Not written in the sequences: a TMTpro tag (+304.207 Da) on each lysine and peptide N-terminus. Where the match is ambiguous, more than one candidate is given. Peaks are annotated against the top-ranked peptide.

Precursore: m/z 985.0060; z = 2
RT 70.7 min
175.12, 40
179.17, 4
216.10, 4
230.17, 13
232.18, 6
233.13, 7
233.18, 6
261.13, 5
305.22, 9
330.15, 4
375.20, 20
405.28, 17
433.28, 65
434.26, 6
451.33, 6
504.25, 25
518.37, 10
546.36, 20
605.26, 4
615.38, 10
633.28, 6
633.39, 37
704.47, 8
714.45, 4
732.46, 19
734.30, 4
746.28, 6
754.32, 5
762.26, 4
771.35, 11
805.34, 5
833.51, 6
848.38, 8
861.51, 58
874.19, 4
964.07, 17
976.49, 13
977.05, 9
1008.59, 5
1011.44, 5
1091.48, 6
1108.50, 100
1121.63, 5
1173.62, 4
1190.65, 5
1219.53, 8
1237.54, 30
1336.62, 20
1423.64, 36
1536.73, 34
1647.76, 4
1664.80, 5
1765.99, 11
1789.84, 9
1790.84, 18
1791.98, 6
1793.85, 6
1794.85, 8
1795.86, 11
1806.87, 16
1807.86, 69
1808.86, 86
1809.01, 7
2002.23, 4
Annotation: 175.12 y1; 375.20 y3; 504.25 y4; 633.28 y5; 848.38 y7; 1011.44 y8; 1108.50 y9; 1237.54 y10; 1336.62 y11; 1423.64 y12; 1536.73 y13; 433.28 b1; 546.36 b2; 633.39 b3; 732.46 b4; 861.51 b5; 1121.63 b7; 1091.48 y9-NH3; 1219.53 y10-H2O; 615.38 b3-H2O; 714.45 b4-H2O; 1190.65 b8-H2O; 405.28 a1; 518.37 a2; 704.47 a4; 833.51 a5; 976.49 precursor-NH3++; 216.10 SQ internal; 233.13 PY-CO internal; 261.13 PY internal; 605.26 PYSQE internal; 734.30 PYSQEE internal; 305.22 whole tag
Shortlist:
#1 QLSVEPYSQEEAER | 0.99
Molecular formula: C78[13C]7H134N20[15N]2O31 | Theoretical neutral mass: 1967.9761 Da | Precursor mass error: +10.8 ppm | Backbone bonds with an ion: 11 of 13 | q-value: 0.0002 | Measured neutral mass: 1967.997 Da

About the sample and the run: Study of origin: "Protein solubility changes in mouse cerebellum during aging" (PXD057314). The biological source of the sample is Mus musculus. Sample conditions: run type: fraction series; material: cerebellum; fraction: 42. Proteins were digested with trypsin. Instrument = Orbitrap Exploris 480; fragmentation = HCD.